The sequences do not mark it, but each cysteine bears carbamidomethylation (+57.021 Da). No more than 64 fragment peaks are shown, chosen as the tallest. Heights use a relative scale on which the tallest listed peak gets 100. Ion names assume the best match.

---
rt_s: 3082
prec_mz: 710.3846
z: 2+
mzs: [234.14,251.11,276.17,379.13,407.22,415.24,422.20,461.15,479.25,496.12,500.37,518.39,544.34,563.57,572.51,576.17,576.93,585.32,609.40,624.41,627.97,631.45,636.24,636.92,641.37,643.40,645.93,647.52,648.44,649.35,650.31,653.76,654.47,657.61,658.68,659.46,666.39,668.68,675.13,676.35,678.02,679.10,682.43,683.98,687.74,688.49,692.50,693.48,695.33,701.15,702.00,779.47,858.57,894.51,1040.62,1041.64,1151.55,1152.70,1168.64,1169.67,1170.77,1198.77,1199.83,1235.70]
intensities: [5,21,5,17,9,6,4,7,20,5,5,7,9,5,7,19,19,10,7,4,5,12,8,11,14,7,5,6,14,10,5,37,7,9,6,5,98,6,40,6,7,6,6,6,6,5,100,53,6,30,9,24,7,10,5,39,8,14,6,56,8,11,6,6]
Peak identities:
mz,ion
234.14,b2-NH3
251.11,b2
379.13,b3
415.24,y3
544.34,y4
585.32,y9^2
624.41,b5-NH3
641.37,b5
643.40,y5
653.76,y10^2
701.15,parent-H2O^2
779.47,y6
858.57,b7-H2O
894.51,y7
1041.64,y8
1151.55,y9-H2O
1152.70,y9-NH3
1169.67,y9
1170.77,y9+i
1235.70,b10
Sequence: LHQFDK[+8.0142]VEMVR[+10.0083] (99%)
Formula: C50[13C]12H100N12[15N]6O17S
Share of listed intensity explained: 36%
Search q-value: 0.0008
From protein: Serine--tRNA ligase (serS, A6QD48)
Position in protein: 278-288
Taxon: Staphylococcus aureus
Precursor neutral mass: 1418.755 Da
Stretches of unproven order: M9-V10

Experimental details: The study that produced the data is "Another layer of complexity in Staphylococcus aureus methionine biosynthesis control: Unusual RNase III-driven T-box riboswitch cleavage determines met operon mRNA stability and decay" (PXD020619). The analysed material came from Staphylococcus aureus subsp. aureus str. Newman. The digestion used trypsin. Precursor fragmentation: CID. Fragment masses are of low resolution, good to about 0.5 m/z.